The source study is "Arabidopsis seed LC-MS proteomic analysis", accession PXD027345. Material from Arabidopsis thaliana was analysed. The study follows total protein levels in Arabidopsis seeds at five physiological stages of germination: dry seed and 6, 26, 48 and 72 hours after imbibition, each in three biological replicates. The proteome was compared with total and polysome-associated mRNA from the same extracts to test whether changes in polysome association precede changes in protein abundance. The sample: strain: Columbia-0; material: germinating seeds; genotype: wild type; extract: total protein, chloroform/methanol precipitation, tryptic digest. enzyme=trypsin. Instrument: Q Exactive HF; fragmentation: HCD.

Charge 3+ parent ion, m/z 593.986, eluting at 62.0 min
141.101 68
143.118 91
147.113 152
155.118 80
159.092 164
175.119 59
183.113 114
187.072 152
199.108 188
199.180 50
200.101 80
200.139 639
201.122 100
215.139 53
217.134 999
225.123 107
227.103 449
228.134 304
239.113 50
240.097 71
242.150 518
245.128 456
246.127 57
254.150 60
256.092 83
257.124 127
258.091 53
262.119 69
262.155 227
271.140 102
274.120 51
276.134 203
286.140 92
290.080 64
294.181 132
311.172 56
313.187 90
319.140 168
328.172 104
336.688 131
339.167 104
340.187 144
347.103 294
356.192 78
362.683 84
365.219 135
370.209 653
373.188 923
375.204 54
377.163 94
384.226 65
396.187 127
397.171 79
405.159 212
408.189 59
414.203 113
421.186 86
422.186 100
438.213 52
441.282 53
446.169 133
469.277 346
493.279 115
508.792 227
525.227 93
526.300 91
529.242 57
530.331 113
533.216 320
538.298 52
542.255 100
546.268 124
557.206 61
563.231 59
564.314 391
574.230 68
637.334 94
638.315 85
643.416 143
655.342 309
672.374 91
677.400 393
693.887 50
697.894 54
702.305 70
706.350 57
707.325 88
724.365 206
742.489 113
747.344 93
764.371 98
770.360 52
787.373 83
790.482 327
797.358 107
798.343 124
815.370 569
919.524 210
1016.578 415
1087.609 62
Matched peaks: 147.113 [y1 +K], 294.181 [y2 +F], 365.219 [y3 +A], 183.113 [y3 2+], 493.279 [y4 +Q], 564.314 [y5 +A], 677.400 [y6 +L], 790.482 [y7 +I], 919.524 [y8 +E], 1016.578 [y9 +P], 508.792 [y9 2+], 1087.609 [y10 +A], 228.134 [b2 +NI], 375.204 [b3 +F], 546.268 [b5 +NG], 764.371 [b7 +FA], 529.242 [b5-NH3], 747.344 [b7-NH3], 200.139 [a2], 271.140 [AQA internal], 276.134 [GFA internal], 313.187 [LAQ internal], 319.140 [FNG internal], 340.187 [PEI internal], 373.188 [GFAP internal], 384.226 [LAQA internal]
Candidate sequences:
1) NIFNGFAPEILAQAFK, 0.99
Modifications: none
Backbone bonds with an ion: 13 of 15
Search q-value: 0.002
Protein: 12S seed storage protein CRB (CRB, P15456)
Location: 207-222
Taxon: Arabidopsis thaliana
Neutral mass: 1778.936 Da